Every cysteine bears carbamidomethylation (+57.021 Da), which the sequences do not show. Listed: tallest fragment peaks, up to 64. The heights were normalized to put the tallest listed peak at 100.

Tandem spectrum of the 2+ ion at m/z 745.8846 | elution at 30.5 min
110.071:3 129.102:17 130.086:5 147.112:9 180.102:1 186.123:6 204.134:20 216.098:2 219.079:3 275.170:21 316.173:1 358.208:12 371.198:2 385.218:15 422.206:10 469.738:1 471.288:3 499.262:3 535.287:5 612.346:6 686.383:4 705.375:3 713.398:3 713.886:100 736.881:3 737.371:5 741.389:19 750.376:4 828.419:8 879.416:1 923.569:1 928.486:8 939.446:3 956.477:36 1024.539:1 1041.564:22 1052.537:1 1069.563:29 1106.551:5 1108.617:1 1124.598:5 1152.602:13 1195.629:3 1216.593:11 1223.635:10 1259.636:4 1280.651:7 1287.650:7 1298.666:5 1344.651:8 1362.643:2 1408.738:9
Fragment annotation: 147.112 = y1 | 204.134 = y2 | 275.170 = y3 | 422.206 = y4 | 535.287 = y5 | 750.376 = y7 | 879.416 = y8 | 1106.551 = y10 | 385.218 = b3 | 499.262 = b4 | 612.346 = b5 | 741.389 = b6 | 371.198 = b6++ | 828.419 = b7 | 956.477 = b8 | 1069.563 = b9 | 1216.593 = b10 | 1287.650 = b11 | 1344.651 = b12 | 129.102 = y1-H2O | 130.086 = y1-NH3 | 186.123 = y2-H2O | 358.208 = y4-CH4SO | 471.288 = y5-CH4SO | 686.383 = y7-CH4SO | 939.446 = b8-NH3 | 469.738 = b8-H2O++ | 1052.537 = b9-NH3 | 1152.602 = b10-CH4SO | 1223.635 = b11-CH4SO | 1280.651 = b12-CH4SO | 928.486 = a8 | 1041.564 = a9 | 1259.636 = a11 | 713.886 = p-CH4SO++ | 736.881 = p-H2O++ | 737.371 = p-NH3++ | 216.098 = SQ internal | 219.079 = M(ox)A internal
Likeliest peptide: RLDNLESQIM(ox)AGK
Estimated confidence: very high
Other possibilities: -
Chemical formula: C61H107N19O22S
Calculated mass: 1489.7559 Da
From protein: Heat shock factor binding protein 1 (SMACR_02590, A0A8S8ZS01)
Protein positions: 58-70
Taxon: Sordaria macrospora
Residues the ladder does not order: R1-D3

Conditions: Sample: Sordaria macrospora. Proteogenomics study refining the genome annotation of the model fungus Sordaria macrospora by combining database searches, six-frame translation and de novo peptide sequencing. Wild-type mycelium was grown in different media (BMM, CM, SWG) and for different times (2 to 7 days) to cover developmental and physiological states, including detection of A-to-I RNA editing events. The proteins had been digested by trypsin.